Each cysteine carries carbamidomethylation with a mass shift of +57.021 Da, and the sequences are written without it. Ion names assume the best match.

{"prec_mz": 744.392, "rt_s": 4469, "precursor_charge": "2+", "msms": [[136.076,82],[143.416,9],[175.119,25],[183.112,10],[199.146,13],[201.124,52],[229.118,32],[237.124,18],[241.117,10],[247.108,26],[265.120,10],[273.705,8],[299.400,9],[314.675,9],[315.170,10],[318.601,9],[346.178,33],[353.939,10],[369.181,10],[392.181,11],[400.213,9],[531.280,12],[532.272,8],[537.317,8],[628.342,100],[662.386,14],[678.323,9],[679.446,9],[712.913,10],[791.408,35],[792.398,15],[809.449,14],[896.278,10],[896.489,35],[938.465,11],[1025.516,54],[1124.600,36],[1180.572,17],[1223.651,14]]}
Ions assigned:
175.119: y1
662.386: y6
809.449: y7
896.489: y8
1025.516: y9
1124.600: y10
1223.651: y11
265.120: b2
247.108: b2-H2O
346.178: b3-H2O
237.124: a2
183.112: internal-TV-H2O
199.146: internal-VV
201.124: internal-TV
229.118: internal-VE
136.076: Imm-Y
Call: YTVVESFSSLLSR
Est. probability: 0.99
Close rivals: none
Calculated mass: 1486.7668 Da
Matched intensity: 57%
Backbone bonds with an ion: 7 of 12
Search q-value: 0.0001
Protein: Tetratricopeptide repeat protein 39B (TTC39B, Q5VTQ0)
Residues: 210-222
Order not fixed by the main ion series: Y1-T2, S8-S12

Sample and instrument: In terms of species, the sample is from Homo sapiens. Recorded for this sample: material: skin. Proteins were cut into peptides with trypsin. Acquisition: HCD on Orbitrap Exploris 480.